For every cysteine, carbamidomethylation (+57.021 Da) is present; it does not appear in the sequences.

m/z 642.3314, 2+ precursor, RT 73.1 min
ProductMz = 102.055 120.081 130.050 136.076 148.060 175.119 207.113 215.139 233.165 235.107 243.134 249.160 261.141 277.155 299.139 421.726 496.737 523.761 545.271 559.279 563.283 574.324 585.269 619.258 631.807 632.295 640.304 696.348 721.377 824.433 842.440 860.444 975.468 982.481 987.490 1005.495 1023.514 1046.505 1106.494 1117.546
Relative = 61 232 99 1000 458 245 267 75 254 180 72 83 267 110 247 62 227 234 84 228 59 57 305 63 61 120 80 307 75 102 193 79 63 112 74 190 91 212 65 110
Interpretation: IFTGGSPLSYLE (confidence 75%)
Observed mass: 1282.648 Da
Peak identities: 102.06 Imm-E, 120.08 Imm-F, 130.05 y1-18, 136.08 Imm-Y, 148.06 y1, 233.17 a2, 243.13 y2-18, 249.16 YL-28 internal, 277.16 YL internal, 545.27 b6-18, 563.28 b6, 574.32 PLSYL internal, 721.38 y6, 842.44 b9-18, 860.44 b9, 1005.50 b10-18, 1023.51 b10

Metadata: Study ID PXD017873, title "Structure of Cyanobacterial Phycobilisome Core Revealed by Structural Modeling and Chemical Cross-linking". The origin of the sample is Synechocystis sp. PCC 6803 substr. GT-S. The protease used was trypsin. Recorded on Q Exactive HF.